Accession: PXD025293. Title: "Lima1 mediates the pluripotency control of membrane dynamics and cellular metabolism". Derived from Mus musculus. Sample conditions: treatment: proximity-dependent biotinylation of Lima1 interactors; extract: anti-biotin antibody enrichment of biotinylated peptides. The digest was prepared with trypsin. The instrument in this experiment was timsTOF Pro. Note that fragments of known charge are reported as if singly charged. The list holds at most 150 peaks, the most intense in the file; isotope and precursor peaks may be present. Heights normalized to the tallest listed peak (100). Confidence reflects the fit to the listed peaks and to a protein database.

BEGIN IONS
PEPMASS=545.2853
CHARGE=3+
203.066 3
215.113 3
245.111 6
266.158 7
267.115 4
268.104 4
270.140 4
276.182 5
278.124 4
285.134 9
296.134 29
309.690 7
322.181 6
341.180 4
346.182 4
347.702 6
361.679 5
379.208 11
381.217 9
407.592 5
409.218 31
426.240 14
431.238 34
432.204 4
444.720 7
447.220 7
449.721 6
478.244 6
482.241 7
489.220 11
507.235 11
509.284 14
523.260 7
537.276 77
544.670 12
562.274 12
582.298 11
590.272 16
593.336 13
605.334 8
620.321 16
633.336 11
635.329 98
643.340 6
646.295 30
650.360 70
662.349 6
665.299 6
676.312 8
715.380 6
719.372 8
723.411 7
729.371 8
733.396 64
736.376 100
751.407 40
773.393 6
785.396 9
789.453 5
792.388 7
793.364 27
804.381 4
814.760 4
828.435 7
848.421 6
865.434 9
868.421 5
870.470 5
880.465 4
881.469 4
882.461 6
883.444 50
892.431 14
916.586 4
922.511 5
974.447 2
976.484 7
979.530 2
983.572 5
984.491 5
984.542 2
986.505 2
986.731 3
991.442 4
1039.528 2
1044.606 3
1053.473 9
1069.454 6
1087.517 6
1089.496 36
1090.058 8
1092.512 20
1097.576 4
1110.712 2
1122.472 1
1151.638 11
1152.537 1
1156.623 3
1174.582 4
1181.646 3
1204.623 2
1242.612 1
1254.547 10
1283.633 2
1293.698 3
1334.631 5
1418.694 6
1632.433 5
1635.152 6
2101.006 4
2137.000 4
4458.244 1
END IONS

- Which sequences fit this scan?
  SAHLQLTFTGFFHK
Probability: 99%
Runners-up: none in contention

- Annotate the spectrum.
  y_3 = 431.238, y_5 = 635.329, y_6 = 736.376, y_7 = 883.444, y_8 = 984.491, y_9 = 1097.576, b_3 = 296.134, b_4 = 409.218, b_5 = 537.276, b_6 = 650.360, b_7 = 751.407, y_2-H2O = 266.158, y_7-H2O = 865.434, b_3-H2O = 278.124, b_6-NH3 = 633.336, b_7-H2O = 733.396, b_8-H2O = 880.465, a_5 = 509.284, a_7 = 723.411, FH internal = 285.134, HLQ internal = 379.208, FFH internal = 432.204, GFFH internal = 489.220, b_8-H2O+i = 881.469

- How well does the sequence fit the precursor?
  The computed m/z is 545.2877; the error is therefore -4.4 ppm.

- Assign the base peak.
  Ion y_6 is the peak at m/z 736.376: the last 6 residues (TGFFHK), charge 1+.

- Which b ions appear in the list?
  b3, b4, b5, b6 and b7.